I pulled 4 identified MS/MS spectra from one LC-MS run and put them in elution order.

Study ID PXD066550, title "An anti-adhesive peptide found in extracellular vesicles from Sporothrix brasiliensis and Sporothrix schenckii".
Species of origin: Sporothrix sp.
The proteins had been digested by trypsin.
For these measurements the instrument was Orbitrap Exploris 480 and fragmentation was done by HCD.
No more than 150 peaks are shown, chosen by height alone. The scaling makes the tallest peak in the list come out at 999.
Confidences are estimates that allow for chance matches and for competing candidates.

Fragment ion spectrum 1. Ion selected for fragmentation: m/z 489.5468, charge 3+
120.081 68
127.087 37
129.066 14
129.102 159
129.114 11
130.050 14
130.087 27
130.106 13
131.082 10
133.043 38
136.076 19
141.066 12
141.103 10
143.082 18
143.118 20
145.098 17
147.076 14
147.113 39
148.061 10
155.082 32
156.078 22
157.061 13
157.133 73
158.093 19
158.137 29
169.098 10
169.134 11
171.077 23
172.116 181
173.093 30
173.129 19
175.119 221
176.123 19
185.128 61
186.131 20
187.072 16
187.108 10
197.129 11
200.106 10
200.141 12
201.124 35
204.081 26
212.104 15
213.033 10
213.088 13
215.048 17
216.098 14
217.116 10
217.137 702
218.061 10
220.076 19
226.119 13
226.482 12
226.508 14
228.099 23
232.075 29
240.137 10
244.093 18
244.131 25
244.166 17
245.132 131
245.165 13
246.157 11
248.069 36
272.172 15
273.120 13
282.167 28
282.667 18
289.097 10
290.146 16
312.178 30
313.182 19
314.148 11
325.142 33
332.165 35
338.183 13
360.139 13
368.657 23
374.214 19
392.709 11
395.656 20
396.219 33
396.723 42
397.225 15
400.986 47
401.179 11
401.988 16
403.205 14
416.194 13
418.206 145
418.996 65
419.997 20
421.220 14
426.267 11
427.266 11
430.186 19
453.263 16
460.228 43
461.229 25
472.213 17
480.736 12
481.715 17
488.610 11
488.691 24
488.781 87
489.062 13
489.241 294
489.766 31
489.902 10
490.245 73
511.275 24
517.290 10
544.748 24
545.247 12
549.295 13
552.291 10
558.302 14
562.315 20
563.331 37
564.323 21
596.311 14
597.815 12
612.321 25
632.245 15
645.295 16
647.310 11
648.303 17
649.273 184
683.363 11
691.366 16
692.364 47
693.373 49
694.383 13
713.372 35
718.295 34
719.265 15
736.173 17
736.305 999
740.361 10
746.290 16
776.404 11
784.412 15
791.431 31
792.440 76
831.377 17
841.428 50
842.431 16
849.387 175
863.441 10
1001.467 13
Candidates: {"AC(cam)FSC(cam)GATTHQAR": "good, 90%"}
Modifications: carbamidomethylation on C2 and carbamidomethylation on C5; Monoisotopic mass: 1465.6191 Da; Error: -0.3 ppm; Share of listed intensity explained: 11%; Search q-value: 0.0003; Residues the ladder does not order: A1-C2
Peaks accounted for:
m/z 120.08: Imm-F
m/z 129.11: Imm-R
m/z 133.04: Imm-C(cam)
m/z 158.09: y1-NH3
m/z 175.12: y1
m/z 176.12: y1 M+1
m/z 204.08: a2
m/z 232.08: b2
m/z 246.16: y2
m/z 374.21: y3
m/z 392.71: y7^2+
m/z 421.22: y8^2+
m/z 511.28: y4
m/z 544.75: y10^2+
m/z 545.25: y10^2+ M+1
m/z 612.32: y5
m/z 713.37: y6
m/z 784.41: y7
m/z 841.43: y8
m/z 842.43: y8 M+1
m/z 1001.47: y9

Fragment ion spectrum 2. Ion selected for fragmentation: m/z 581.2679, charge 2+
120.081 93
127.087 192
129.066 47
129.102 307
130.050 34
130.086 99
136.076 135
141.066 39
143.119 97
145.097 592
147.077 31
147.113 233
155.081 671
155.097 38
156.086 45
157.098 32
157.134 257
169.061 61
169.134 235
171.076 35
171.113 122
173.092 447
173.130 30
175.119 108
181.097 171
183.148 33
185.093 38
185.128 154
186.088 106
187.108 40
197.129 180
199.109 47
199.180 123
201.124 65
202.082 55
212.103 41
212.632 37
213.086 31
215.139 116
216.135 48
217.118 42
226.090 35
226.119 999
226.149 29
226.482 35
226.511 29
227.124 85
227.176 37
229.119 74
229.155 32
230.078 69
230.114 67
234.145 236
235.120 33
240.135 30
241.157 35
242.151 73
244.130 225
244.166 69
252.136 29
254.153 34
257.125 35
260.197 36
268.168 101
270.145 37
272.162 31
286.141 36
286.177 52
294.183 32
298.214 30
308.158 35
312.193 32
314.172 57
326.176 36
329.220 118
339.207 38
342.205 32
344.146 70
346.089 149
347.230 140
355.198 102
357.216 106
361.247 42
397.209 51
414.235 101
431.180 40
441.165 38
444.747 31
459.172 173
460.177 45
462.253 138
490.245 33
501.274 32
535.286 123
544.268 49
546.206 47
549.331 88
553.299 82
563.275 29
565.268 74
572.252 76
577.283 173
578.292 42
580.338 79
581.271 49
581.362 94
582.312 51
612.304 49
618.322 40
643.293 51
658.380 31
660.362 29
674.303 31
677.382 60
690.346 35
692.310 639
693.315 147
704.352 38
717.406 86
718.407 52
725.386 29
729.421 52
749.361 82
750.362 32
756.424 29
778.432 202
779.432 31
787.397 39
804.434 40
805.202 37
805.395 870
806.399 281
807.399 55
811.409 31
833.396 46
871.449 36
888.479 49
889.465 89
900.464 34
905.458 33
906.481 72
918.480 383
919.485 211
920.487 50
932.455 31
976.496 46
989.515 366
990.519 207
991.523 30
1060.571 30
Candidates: {"NDVEDVIDDK": "good, 90%"}
Modifications: none; Monoisotopic mass: 1160.5197 Da; Error: +1.3 ppm; Share of listed intensity explained: 8%; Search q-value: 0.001; Residues the ladder does not order: N1-D2, D5-V6, I7-D9
Peaks accounted for:
m/z 129.10: y1-H2O
m/z 130.09: y1-NH3
m/z 147.11: y1
m/z 202.08: a2
m/z 230.08: b2
m/z 244.13: y2-H2O
m/z 441.17: b4-NH3
m/z 490.25: y4
m/z 572.25: precursor-H2O^2+
m/z 581.27: precursor^2+
m/z 704.35: y6
m/z 833.40: y7
m/z 932.46: y8

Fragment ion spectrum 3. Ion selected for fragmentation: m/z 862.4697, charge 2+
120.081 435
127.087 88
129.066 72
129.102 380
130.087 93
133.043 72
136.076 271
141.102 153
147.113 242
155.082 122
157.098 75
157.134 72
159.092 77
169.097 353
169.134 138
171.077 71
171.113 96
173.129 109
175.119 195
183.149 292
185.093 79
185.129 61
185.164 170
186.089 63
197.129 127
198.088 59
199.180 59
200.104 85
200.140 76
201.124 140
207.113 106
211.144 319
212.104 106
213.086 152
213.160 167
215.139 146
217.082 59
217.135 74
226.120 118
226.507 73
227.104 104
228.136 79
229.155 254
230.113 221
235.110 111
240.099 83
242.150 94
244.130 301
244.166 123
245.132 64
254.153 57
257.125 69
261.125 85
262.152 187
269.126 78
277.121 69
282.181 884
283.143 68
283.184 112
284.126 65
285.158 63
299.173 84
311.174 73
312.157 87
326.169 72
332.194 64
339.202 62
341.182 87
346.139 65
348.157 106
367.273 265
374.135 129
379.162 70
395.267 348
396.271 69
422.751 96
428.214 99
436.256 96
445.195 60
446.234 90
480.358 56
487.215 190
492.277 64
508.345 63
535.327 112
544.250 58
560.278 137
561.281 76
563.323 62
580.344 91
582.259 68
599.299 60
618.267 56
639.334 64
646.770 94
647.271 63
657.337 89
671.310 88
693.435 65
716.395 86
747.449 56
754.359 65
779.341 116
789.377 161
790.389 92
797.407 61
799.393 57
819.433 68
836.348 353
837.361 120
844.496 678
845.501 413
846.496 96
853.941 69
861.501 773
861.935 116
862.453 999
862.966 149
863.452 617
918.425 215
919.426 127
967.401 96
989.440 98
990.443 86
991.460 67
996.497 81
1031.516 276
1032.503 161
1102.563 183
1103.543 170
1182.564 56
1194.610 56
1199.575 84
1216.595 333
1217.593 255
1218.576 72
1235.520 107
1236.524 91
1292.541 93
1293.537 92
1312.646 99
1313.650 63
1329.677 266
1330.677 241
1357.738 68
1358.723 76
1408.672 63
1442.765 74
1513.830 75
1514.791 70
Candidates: {"LPAILNALETQNNGQK": "firm, 99%"}
Modifications: none; Monoisotopic mass: 1722.9264 Da; Error: -0.9 ppm; Share of listed intensity explained: 30%; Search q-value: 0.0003; Residues the ladder does not order: L1-P2, T10-Q11, G14-Q15
Peaks accounted for:
m/z 129.10: y1-H2O
m/z 130.09: y1-NH3
m/z 147.11: y1
m/z 183.15: a2
m/z 211.14: b2
m/z 282.18: b3
m/z 283.18: b3 M+1
m/z 299.17: internal LNA
m/z 332.19: y3
m/z 367.27: a4
m/z 395.27: b4
m/z 396.27: b4 M+1
m/z 428.21: internal NALE
m/z 446.23: y4
m/z 480.36: a5
m/z 508.35: b5
m/z 560.28: y5
m/z 561.28: y5 M+1
m/z 580.34: internal PAILNA
m/z 671.31: y6-NH3
m/z 693.44: b7
m/z 789.38: y7
m/z 797.41: y15-NH3^2+
m/z 918.43: y8
m/z 919.43: y8 M+1
m/z 1031.52: y9
m/z 1102.56: y10
m/z 1199.58: y11-NH3
m/z 1216.60: y11
m/z 1217.59: y11 M+1
m/z 1312.65: y12-NH3
m/z 1313.65: y12-NH3 M+1
m/z 1329.68: y12
m/z 1330.68: y12 M+1
m/z 1442.77: y13

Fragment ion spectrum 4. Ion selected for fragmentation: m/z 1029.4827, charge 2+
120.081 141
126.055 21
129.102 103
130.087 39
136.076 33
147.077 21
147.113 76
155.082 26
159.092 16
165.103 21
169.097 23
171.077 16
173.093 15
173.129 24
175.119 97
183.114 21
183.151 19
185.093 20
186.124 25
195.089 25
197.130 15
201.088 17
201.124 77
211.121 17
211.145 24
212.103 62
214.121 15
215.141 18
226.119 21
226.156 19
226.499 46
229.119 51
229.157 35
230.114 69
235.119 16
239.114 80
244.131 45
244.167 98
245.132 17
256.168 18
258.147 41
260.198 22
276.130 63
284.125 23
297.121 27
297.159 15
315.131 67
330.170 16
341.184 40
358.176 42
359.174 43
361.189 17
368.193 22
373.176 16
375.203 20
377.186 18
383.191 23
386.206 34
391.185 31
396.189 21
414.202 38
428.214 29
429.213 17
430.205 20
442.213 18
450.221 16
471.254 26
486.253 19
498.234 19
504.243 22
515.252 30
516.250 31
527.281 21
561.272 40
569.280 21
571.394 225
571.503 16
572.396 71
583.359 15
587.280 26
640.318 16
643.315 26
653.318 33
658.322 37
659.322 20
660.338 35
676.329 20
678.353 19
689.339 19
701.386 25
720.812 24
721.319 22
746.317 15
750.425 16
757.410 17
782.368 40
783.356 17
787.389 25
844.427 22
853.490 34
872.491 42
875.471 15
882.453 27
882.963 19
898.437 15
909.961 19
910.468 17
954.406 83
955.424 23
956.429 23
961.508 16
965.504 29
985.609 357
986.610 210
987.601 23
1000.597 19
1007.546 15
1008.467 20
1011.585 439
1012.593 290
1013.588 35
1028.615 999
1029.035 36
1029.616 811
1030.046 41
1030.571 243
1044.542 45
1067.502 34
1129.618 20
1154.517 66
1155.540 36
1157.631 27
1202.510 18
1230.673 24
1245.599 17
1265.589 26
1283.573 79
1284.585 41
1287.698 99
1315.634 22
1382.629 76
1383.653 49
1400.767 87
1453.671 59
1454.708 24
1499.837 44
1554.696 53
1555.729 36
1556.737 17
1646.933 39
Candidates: {"EVFQTAVESLGDEYVDEK": "firm, 99%"}
Modifications: none; Monoisotopic mass: 2056.9477 Da; Error: +1.5 ppm; Share of listed intensity explained: 17%; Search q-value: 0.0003; Residues the ladder does not order: E1-V2, F3-Q4, G11-D12, Y14-V15, D16-E17
Peaks accounted for:
m/z 120.08: Imm-F
m/z 129.10: y1-H2O
m/z 130.09: y1-NH3
m/z 136.08: Imm-Y
m/z 147.11: y1
m/z 201.12: a2
m/z 229.12: b2
m/z 258.15: y2-H2O
m/z 358.18: b3-H2O
m/z 373.18: y3-H2O
m/z 375.20: internal VFQ
m/z 391.19: y3
m/z 504.24: b4
m/z 587.28: b5-H2O
m/z 653.32: y5
m/z 658.32: b6-H2O
m/z 659.32: b6-H2O M+1
m/z 676.33: b6
m/z 782.37: y6
m/z 954.41: y8
m/z 956.43: y17-NH3^2+
m/z 1067.50: y9
m/z 1154.52: y10
m/z 1283.57: y11
m/z 1284.59: y11 M+1
m/z 1382.63: y12
m/z 1453.67: y13
m/z 1554.70: y14